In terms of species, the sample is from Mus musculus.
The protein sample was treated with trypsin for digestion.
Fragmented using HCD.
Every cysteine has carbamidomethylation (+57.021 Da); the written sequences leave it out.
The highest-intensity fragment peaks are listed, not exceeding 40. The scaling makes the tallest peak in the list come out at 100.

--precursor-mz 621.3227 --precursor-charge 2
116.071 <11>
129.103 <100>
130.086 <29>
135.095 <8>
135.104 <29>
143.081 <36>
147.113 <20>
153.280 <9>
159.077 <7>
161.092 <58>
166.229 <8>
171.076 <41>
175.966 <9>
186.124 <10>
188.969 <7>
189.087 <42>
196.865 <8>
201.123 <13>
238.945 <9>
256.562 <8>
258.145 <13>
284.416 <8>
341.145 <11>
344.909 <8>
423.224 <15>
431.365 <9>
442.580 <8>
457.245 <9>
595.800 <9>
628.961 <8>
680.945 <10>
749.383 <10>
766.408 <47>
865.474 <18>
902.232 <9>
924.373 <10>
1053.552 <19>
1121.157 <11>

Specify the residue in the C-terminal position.
Lysine (K).

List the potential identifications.
TSSTVNTKFEK
Est. probability: 0.99

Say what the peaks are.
{"y1": 147.113, "y3": 423.224, "y6": 766.408, "y7": 865.474, "y9": 1053.552, "b2": 189.087, "y1-H2O": 129.103, "y1-NH3": 130.086, "y2-H2O": 258.145, "y6-NH3": 749.383, "b2-H2O": 171.076, "a2": 161.092, "int TV": 201.123}